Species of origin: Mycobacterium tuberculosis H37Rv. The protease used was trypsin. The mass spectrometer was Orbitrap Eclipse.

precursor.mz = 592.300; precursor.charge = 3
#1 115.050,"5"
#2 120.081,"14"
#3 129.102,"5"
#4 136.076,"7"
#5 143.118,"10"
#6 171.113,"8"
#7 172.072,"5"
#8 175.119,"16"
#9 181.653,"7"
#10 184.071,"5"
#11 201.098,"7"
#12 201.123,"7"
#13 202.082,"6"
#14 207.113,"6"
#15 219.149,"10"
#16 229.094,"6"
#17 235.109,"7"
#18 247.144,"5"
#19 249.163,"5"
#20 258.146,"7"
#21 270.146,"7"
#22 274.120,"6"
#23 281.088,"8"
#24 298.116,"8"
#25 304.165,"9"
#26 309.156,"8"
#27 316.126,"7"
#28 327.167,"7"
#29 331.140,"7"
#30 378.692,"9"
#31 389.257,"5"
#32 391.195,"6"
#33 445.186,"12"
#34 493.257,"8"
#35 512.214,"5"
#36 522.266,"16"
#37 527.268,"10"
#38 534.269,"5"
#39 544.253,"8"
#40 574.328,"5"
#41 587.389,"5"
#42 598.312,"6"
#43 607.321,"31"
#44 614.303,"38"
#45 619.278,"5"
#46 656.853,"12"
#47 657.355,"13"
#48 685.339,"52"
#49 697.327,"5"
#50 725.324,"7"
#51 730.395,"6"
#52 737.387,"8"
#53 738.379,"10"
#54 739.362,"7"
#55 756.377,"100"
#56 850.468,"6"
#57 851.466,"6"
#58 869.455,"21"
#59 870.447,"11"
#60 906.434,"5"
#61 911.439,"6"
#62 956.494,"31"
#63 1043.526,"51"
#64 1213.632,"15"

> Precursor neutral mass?
That works out to 1773.878 Da: (m/z − 1.00728) × 3.

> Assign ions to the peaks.
175.119 → y1 +R
527.268 → y4 +NTH
614.303 → y5 +S
685.339 → y6 +A
756.377 → y7 +A
378.692 → y7++
869.455 → y8 +I
956.494 → y9 +S
1043.526 → y10 +S
522.266 → y10++
1213.632 → y12 +GI
607.321 → y12++
656.853 → y13++ +V
730.395 → y14++ +F
115.050 → b2 +GG
172.072 → b3 +G
229.094 → b4 +G
316.126 → b5 +S
619.278 → b8 +FVG
906.434 → b11 +ISS
598.312 → y12-H2O++
298.116 → b5-H2O
445.186 → b6-H2O
544.253 → b7-H2O
201.098 → a4
143.118 → internal GI-CO
171.113 → internal GI
184.071 → internal SN-H2O
201.123 → internal IS
202.082 → internal SN
207.113 → internal SF-CO
219.149 → internal FV-CO
235.109 → internal SF
247.144 → internal FV
258.146 → internal GIS
304.165 → internal FVG
391.195 → internal GSFV
120.081 → imm F
657.355 → y13++ iso1

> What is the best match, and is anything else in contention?
GGGGSFVGISSIAASNTHR
Conf.: firm
Alternatives: n/a

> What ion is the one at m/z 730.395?
The m/z 730.395 peak is y14++, meaning the last 14 residues (FVGISSIAASNTHR), charge 2+.

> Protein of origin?
Probable short-chain type dehydrogenase/reductase (Rv3485c, O06348), residues 173 to 191.